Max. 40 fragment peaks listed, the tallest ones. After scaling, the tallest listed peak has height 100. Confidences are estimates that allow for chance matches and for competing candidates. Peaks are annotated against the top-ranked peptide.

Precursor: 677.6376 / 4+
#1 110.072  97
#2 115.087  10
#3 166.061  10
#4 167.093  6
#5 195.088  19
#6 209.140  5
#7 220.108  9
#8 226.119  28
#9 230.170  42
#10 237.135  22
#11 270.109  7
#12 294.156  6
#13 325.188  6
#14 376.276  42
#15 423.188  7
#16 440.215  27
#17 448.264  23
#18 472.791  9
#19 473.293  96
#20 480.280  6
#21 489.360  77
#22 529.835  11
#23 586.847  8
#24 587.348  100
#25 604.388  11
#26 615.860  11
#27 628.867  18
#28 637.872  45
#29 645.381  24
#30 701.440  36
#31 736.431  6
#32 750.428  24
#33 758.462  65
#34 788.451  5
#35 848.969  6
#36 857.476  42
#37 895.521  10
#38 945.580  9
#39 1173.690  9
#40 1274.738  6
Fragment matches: {"376.276": "y_1 +K[+229.1629]", "489.360": "y_2 +L", "604.388": "y_3 +D", "701.440": "y_4 +P", "758.462": "y_5 +G", "895.521": "y_6 +H", "448.264": "y_6²⁺", "945.580": "b_5", "473.293": "b_5²⁺", "529.835": "b_6²⁺ +I", "1173.690": "b_7 +D", "587.348": "b_7²⁺", "1274.738": "b_8 +T", "637.872": "b_8²⁺", "750.428": "b_10²⁺ +PQ", "857.476": "b_12²⁺ +VD", "628.867": "b_8-H2O²⁺", "848.969": "b_12-NH3²⁺", "167.093": "internal-HG-CO", "195.088": "internal-HG", "209.140": "internal-VH-CO", "226.119": "internal-PQ", "237.135": "internal-VH", "270.109": "internal-GPD", "294.156": "internal-VHG", "325.188": "internal-PQV", "440.215": "internal-PQVD", "110.072": "imm(H)", "230.170": "cleaved tag"}
Top candidate: [+229.1629]-GSK[+229.1629]VDIDTPQVDVHGPDLK[+229.1629]
ID confidence: 99%
Other possibilities: none
PTMs: a TMT 6/10/11-plex tag on the N-terminus, a TMT 6/10/11-plex tag on K3 and a TMT 6/10/11-plex tag on K19; Elemental formula: C111[13C]12H202N27[15N]3O37; Mass error: +1.9 ppm; Share of listed intensity explained: 90%; Bonds covered: 12 of 18; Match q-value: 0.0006; Source protein: AHNAK nucleoprotein (Ahnak, E9Q616); Residues: 729-747

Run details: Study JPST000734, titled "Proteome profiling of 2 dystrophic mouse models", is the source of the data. Biological source: Mus musculus. The digesting enzyme was trypsin. The instrument in this experiment was Q Exactive; ions were fragmented by HCD.